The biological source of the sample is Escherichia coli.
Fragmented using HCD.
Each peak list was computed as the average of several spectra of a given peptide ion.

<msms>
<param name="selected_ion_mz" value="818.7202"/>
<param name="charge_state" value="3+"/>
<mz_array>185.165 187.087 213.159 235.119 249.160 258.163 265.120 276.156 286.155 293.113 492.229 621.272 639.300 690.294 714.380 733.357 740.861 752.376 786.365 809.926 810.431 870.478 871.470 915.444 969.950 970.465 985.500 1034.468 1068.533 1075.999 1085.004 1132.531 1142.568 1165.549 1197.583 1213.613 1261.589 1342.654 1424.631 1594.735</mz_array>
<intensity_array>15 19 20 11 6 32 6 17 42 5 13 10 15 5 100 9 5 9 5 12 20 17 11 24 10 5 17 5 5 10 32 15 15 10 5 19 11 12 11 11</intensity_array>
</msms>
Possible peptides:
1) VWTESEKN(deam)HEAGGIYLFTDEK [confident, 99%]
PTMs: deamidation on N8; Cleavages seen: 12 of 20; Protein's organism: Escherichia coli
Peak identities: 187.087 -> y3-H2O++, 258.163 -> a2+, 276.156 -> y2+, 286.155 -> b2+, 492.229 -> y4+, 621.272 -> b10++, 639.300 -> y5+, 752.376 -> y6+, 915.444 -> y7+, 969.950 -> y17++, 970.465 -> y17++ isotope, 1034.468 -> y18++, 1068.533 -> y9-NH3+, 1075.999 -> y19-H2O++, 1085.004 -> y19++, 1142.568 -> y10+, 1213.613 -> y11+, 1342.654 -> y12+, 1594.735 -> y14+